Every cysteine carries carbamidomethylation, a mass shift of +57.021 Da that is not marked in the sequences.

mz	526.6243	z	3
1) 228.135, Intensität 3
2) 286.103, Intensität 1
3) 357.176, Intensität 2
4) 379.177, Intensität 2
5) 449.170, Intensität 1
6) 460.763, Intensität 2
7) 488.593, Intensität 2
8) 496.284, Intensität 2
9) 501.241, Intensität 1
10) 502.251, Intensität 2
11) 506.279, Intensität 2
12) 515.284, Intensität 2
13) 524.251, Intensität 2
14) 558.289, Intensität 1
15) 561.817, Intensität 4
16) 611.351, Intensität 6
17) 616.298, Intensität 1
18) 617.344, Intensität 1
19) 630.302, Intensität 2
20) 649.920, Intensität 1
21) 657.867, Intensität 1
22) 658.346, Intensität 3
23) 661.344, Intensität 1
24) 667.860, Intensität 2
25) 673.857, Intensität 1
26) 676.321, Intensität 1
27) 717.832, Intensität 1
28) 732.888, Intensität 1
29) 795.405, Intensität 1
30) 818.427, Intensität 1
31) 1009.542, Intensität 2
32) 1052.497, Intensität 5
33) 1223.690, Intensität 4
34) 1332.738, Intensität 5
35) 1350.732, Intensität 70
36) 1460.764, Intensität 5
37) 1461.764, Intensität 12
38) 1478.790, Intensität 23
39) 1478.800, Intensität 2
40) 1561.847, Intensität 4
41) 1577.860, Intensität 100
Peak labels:
* 658.346 = y5
* 795.405 = y6 +H
* 1009.542 = y7 +K(+86.04)
* 561.817 = y8^2 +L
* 611.351 = y9^2 +V
* 1350.732 = y10 +E
* 1478.790 = y11 +Q
* 228.135 = b2 +VQ
* 357.176 = b3 +E
* 460.763 = b7^2
* 496.284 = b8^2 +A
* 1332.738 = y10-18
* 1460.764 = y11-18
* 1461.764 = y11-17
* 1577.860 = parent
Ranked matches:
1) VQEVLK(+86.04)HAQHFR | highly likely
PTMs: hydroxyisobutyrylation on K6 | Precursor error: +2.3 ppm | Share of listed intensity explained: 84% | Neutral mass: 1576.851 Da | Stretches of unproven order: Q9-R12

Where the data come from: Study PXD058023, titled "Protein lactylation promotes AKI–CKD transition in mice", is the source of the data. Sample origin: Mus musculus. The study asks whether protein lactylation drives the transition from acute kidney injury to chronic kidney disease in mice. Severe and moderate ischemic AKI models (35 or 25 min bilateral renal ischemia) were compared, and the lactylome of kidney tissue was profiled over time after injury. Sample details: material: kidney. Proteolytic enzyme: trypsin. The measurements were made on timsTOF Pro. The software merged each recognised isotope cluster into one peak at charge 1.